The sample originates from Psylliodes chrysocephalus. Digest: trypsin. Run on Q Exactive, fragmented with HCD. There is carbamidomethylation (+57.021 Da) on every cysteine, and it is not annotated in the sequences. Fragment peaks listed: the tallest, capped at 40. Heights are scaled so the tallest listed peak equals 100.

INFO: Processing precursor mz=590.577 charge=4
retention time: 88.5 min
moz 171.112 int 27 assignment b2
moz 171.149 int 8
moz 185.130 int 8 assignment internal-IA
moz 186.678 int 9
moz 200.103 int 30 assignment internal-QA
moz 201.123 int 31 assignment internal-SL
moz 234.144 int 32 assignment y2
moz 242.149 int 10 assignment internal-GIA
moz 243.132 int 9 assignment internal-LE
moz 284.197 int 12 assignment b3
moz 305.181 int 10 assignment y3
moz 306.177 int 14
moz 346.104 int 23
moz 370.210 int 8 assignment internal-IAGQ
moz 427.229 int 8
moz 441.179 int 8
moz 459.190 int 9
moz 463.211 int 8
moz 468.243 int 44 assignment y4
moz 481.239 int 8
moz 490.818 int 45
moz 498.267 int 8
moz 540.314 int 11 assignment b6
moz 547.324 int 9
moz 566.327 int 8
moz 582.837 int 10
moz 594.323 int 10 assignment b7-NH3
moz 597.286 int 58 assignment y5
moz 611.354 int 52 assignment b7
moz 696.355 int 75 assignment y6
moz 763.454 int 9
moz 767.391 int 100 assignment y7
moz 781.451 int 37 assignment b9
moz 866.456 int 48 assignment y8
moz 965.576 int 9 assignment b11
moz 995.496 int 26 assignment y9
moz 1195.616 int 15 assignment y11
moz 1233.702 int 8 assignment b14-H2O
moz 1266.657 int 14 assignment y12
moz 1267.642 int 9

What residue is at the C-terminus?
Lysine, K.

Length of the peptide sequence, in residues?
A total of 24 residues.

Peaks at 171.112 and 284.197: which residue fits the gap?
The distance between the peaks is 113.085, which fits the residue mass of leucine or isoleucine (L/I), 113.084.

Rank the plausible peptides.
IGIAGQALGIAQASLEVAVEYASK, probability 99%

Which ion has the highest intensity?
The ion at m/z 767.391 is y7, corresponding to the last 7 residues (AVEYASK), charge 1+.

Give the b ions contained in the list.
b2, b3, b6, b7, b9 and b11.